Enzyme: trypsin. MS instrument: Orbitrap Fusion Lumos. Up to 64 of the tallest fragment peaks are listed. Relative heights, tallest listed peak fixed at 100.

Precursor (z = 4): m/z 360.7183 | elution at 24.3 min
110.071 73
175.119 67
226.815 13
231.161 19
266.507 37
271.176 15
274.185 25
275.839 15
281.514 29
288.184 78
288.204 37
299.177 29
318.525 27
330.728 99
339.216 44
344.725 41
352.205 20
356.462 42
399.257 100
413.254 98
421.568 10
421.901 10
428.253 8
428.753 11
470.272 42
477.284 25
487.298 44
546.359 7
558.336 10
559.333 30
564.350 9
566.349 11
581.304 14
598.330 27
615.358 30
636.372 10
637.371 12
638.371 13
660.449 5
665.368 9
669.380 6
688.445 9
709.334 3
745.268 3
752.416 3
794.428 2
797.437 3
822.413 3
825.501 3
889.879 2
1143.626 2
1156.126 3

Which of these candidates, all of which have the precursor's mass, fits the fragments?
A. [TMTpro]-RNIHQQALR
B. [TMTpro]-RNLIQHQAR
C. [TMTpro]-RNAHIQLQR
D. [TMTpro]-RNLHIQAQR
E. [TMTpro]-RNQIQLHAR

A fits best.

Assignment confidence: 99%
Assigned peaks:
imm(H) 110.071
y1 175.119
b1(2+) 231.161
y2-NH3 271.176
b4(3+) 275.839
b2(2+) 288.184
y2 288.204
b5(3+) 318.525
b3(2+) 344.725
precursor-NH3(4+) 356.462
b4(2+) 413.254
y4-NH3 470.272
b5(2+) 477.284
y4 487.298
b2-NH3 558.336
y5-NH3 598.330
y5 615.358
a3 660.449
b3 688.445
y6 752.416
b4 825.501